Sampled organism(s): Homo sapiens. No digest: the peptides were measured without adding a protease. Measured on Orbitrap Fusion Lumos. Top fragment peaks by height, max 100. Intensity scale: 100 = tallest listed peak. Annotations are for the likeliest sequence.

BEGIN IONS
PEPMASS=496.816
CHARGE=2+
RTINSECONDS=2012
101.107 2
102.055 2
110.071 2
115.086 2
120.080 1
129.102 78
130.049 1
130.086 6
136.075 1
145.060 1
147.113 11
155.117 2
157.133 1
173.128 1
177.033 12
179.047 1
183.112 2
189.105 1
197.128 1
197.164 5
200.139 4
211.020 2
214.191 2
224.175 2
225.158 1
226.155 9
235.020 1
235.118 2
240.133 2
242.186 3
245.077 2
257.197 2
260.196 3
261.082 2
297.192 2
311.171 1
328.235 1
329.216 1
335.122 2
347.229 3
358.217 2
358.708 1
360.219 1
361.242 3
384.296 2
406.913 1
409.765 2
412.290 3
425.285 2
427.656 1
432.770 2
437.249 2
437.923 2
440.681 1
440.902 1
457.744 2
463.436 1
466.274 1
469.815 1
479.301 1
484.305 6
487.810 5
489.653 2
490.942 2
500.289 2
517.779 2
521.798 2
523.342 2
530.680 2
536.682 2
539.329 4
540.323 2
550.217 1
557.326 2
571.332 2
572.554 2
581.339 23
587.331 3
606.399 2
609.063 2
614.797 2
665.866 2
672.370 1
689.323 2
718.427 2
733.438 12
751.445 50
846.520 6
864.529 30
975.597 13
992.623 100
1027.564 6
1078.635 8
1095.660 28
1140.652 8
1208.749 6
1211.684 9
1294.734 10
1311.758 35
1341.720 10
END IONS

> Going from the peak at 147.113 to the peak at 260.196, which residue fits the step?
The gap is 113.083, which matches leucine or isoleucine (L/I), residue mass 113.084.

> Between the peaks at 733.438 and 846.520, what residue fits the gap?
Between the peaks lies a gap of 113.082, matching leucine or isoleucine (L/I), for which the residue mass is 113.084.

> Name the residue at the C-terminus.
Lysine, written K.

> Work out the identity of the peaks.
* 147.11 = y_1 +K
* 260.20 = y_2 +I
* 347.23 = y_3 +S
* 581.34 = y_5 +PH
* 751.45 = y_7 +GL
* 864.53 = y_8 +I
* 432.77 = y_8 2+
* 242.19 = b_2 +KI
* 412.29 = b_4 +GL
* 733.44 = b_7 +PHS
* 846.52 = b_8 +I
* 129.10 = y_1-H2O
* 130.09 = y_1-NH3
* 329.22 = y_3-H2O
* 466.27 = y_4-H2O
* 224.18 = b_2-H2O
* 225.16 = b_2-NH3
* 358.22 = b_7-H2O 2+
* 358.71 = b_7-NH3 2+
* 101.11 = a_1
* 214.19 = a_2
* 384.30 = a_4
* 487.81 = precursor-H2O 2+
* 992.62 = precursor
* 110.07 = Imm-H

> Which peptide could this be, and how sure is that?
#1 KIGLPHSIK: 99%

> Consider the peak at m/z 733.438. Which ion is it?
The ion observed at m/z 733.438 is b_7. It represents the first 7 residues (KIGLPHS), charge 1+.

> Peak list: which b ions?
b2, b4, b7 and b8.